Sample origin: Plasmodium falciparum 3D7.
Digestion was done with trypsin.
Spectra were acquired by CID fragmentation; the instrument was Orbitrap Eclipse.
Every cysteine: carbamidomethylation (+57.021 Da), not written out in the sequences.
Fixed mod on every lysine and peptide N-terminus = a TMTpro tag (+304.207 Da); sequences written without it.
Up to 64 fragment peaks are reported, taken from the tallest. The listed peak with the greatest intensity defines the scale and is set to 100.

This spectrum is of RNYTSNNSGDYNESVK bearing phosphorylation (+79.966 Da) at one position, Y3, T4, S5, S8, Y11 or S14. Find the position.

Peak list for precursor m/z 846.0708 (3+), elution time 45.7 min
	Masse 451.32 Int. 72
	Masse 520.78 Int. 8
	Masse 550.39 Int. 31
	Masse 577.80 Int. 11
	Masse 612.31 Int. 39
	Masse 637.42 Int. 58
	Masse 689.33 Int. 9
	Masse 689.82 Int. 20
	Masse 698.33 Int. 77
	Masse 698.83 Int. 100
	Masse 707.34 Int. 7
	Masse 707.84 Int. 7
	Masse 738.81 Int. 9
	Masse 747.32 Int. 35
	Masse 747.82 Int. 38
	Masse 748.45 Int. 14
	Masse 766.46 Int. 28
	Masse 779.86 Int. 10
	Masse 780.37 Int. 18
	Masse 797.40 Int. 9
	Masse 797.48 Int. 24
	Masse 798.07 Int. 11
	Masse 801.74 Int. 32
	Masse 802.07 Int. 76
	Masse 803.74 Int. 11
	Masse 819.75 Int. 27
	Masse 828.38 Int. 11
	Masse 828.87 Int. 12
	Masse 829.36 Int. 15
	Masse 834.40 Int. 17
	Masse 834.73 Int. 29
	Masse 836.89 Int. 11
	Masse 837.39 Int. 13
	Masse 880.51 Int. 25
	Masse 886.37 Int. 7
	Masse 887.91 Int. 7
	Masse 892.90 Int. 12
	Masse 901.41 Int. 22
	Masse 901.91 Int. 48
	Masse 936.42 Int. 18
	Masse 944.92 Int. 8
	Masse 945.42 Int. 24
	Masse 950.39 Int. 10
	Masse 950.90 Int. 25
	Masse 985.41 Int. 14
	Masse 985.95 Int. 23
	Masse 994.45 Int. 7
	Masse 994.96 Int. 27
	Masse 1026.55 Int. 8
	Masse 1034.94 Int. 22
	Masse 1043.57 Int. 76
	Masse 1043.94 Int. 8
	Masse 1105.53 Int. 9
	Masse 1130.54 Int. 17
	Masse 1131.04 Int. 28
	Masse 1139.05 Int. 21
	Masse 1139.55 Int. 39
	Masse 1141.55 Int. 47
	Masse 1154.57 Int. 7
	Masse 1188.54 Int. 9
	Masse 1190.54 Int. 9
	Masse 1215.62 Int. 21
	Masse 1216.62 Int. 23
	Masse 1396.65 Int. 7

The position is S8, as in RNYTSNNS[+79.9663]GDYNESVK. The observation of b6++ at 520.78 and b7++ at 577.80 is consistent with S8 and inconsistent with S5. S8 fits b10++ at 747.32, y6 at 1043.57 and y8 at 1215.62; the alternative, Y11, fails to. Localization to S8 is in line with b6++ at 520.78 and b7++ at 577.80; localization to T4 is not.

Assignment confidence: 0.99
Peak annotations: 451.32 y1 | 550.39 y2 | 637.42 y3 | 766.46 y4 | 880.51 y5 | 1043.57 y6 | 1215.62 y8 | 520.78 b6++ | 577.80 b7++ | 747.32 b10++ | 950.39 b13++ | 748.45 y4-H2O | 612.31 b8-H3PO4++ | 698.33 b10-H3PO4++ | 738.81 b10-NH3++ | 779.86 b11-H3PO4++ | 836.89 b12-H3PO4++ | 901.41 b13-H3PO4++ | 944.92 b14-H3PO4++ | 1034.94 b15-NH3++ | 698.83 b10-H3PO4++ 13C | 747.82 b10++ 13C | 780.37 b11-H3PO4++ 13C | 837.39 b12-H3PO4++ 13C | 1216.62 y8 13C